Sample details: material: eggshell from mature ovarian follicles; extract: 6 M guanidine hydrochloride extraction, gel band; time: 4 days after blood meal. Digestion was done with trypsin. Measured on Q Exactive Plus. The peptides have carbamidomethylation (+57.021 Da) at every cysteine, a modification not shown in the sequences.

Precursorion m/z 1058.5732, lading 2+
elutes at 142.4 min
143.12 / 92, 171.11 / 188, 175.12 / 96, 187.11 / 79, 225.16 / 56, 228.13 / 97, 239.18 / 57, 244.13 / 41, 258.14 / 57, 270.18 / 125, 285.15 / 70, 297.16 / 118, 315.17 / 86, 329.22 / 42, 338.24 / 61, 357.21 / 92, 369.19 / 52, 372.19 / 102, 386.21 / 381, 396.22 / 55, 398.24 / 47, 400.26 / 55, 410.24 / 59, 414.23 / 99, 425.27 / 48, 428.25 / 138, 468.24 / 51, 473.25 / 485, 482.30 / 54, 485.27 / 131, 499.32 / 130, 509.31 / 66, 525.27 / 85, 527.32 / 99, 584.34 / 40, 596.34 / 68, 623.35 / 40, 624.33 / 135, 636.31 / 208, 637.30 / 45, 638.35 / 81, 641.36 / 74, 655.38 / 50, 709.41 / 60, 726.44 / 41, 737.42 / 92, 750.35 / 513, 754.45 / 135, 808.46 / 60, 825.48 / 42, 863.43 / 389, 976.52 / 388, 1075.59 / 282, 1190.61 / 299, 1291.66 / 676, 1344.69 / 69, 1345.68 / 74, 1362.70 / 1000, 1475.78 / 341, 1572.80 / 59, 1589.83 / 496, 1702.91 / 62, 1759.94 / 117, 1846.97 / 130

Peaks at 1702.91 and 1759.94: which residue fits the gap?
Here the gap is 57.03, a match for glycine (G) with its residue mass of 57.02.

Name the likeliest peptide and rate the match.
GLVSGLNLATDVLLNYSPNR, very high, 99%

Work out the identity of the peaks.
a2: 143.12
b2: 171.11
y1: 175.12
int VS: 187.11
int LN: 228.13
int VSG: 244.13
int SGL: 258.14
b3: 270.18
int GLN: 285.15
a4: 329.22
b4: 357.21
y3-NH3: 369.19
int SGLN: 372.19
y3: 386.21
b5-H2O: 396.22
int GLNL: 398.24
b5: 414.23
y4: 473.25
a6: 499.32
b6-H2O: 509.31
b6: 527.32
b7-H2O: 623.35
b7-NH3: 624.33
y5: 636.31
b7: 641.36
b8-NH3: 737.42
y6: 750.35
b8: 754.45
b9-NH3: 808.46
b9: 825.48
y7: 863.43
y8: 976.52
y9: 1075.59
y10: 1190.61
y11: 1291.66
y12-H2O: 1344.69
y12-H2O 13C: 1345.68
y12: 1362.70
y13: 1475.78
y14-NH3: 1572.80
y14: 1589.83
y15: 1702.91
y16: 1759.94
y17: 1846.97

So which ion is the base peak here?
You are looking at y12 at m/z 1362.70, which corresponds to the last 12 residues (ATDVLLNYSPNR), charge 1+.

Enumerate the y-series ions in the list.
y1, y3, y4, y5, y6, y7, y8, y9, y10, y11, y12, y13, y14, y15, y16 and y17.